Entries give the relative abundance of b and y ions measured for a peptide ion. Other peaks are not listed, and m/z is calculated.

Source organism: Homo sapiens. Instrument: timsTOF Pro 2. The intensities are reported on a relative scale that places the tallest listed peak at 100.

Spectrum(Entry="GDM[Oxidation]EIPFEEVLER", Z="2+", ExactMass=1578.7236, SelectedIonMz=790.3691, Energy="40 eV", msms=[(320.091, 35.2, "b3"), (449.134, 80.1, "b4"), (516.314, 23.4, "y4"), (562.218, 40.2, "b5"), (645.357, 20.3, "y5"), (659.271, 16.4, "b6"), (774.399, 21.1, "y6"), (921.468, 7.4, "y7"), (935.382, 18.4, "b8"), (1018.520, 100.0, "y8"), (1131.604, 36.7, "y9"), (1163.493, 10.5, "b10"), (1260.647, 21.9, "y10")])

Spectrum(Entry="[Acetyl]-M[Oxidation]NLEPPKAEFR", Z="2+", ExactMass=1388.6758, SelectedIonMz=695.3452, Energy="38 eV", msms=[(304.096, 58.3, "b2"), (417.180, 64.3, "b3"), (522.267, 81.0, "y4"), (546.223, 76.2, "b4"), (650.362, 10.7, "y5"), (747.415, 66.7, "y6"), (844.468, 81.0, "y7"), (939.460, 10.7, "b8"), (973.510, 100.0, "y8"), (1068.503, 70.2, "b9"), (1086.594, 63.1, "y9"), (1200.637, 28.6, "y10")])

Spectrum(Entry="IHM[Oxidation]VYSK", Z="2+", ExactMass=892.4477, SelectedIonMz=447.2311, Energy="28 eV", msms=[(234.145, 67.7, "y2"), (251.150, 90.0, "b2"), (397.208, 66.2, "y3"), (398.186, 100.0, "b3"), (496.277, 30.8, "y4"), (497.254, 70.8, "b4"), (643.312, 84.6, "y5"), (660.317, 40.8, "b5"), (747.349, 41.5, "b6"), (780.371, 37.7, "y6")])

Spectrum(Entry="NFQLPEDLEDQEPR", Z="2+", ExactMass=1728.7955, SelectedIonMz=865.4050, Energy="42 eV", msms=[(272.172, 34.8, "y2"), (390.177, 100.0, "b3"), (401.214, 55.3, "y3"), (503.261, 51.5, "b4"), (644.300, 25.0, "y5"), (729.357, 35.6, "b6"), (773.342, 40.9, "y6"), (844.384, 22.0, "b7"), (886.427, 43.2, "y7"), (957.468, 26.5, "b8"), (1001.453, 29.5, "y8"), (1227.549, 72.0, "y10"), (1329.596, 53.0, "b11"), (1340.633, 26.5, "y11"), (1468.691, 43.2, "y12")])

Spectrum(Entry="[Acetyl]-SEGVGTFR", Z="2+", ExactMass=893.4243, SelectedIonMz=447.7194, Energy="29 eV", msms=[(259.092, 15.1, "b2"), (316.114, 14.0, "b3"), (322.187, 20.3, "y2"), (423.235, 16.6, "y3"), (480.257, 100.0, "y4"), (579.325, 24.2, "y5"), (636.346, 41.7, "y6"), (765.389, 13.5, "y7")])

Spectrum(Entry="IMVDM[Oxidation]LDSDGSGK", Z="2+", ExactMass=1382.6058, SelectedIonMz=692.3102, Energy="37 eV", msms=[(291.166, 36.8, "y3"), (459.227, 63.7, "b4"), (463.215, 42.7, "y5"), (550.247, 13.5, "y6"), (606.263, 40.9, "b5"), (665.274, 70.2, "y7"), (719.347, 41.5, "b6"), (778.358, 67.8, "y8"), (834.374, 45.0, "b7"), (925.393, 24.0, "y9"), (1040.420, 100.0, "y10"), (1139.489, 53.2, "y11"), (1270.529, 5.3, "y12")])

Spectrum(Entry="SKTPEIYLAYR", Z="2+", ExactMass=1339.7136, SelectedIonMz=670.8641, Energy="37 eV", msms=[(216.134, 67.3, "b2"), (317.182, 67.3, "b3"), (414.235, 53.6, "b4"), (656.361, 57.3, "b6"), (685.367, 88.2, "y5"), (798.451, 44.6, "y6"), (819.425, 41.8, "b7"), (927.493, 51.8, "y7"), (1024.546, 100.0, "y8"), (1125.594, 21.8, "y9")])

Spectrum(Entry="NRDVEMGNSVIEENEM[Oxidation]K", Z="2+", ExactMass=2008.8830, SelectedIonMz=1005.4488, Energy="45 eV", msms=[(386.178, 30.3, "b3"), (423.191, 97.4, "y3"), (485.247, 89.5, "b4"), (614.289, 76.3, "b5"), (666.276, 61.9, "y5"), (745.330, 97.4, "b6"), (795.319, 68.4, "y6"), (1007.471, 100.0, "y8"), (1344.621, 56.6, "b12"), (1587.707, 39.5, "b14")])